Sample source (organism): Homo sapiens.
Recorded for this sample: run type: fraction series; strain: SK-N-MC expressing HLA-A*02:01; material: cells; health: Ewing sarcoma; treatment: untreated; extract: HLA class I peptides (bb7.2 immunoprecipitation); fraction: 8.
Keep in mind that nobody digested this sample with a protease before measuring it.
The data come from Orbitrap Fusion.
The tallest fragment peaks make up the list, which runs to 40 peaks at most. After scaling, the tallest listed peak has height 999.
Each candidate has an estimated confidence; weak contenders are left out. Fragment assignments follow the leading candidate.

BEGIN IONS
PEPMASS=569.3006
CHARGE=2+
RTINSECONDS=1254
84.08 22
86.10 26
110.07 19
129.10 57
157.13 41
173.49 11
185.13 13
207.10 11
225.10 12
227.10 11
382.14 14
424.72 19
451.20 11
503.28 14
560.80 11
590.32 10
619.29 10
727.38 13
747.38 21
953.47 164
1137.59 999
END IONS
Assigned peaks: Imm-K-NH3 = 84.08, Imm-L/I = 86.10, Imm-H = 110.07, a2 = 157.13, b2 = 185.13, y2 = 207.10, int. PEHS = 451.20, y5 = 503.28, y6 = 590.32, int. PEHSPA = 619.29, y7 = 727.38, y9 = 953.47, prec = 1137.59
Proposed peptide: ALPEHSPAKTS
Estimated confidence: confident, 99%
Modified residues: none | Mass error: +3.6 ppm | Intensity explained: 90% | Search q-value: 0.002 | Precursor neutral mass: 1136.587 Da | Order not shown by the fragments: A1-L2, P3-E4, P7-K9, T10-S11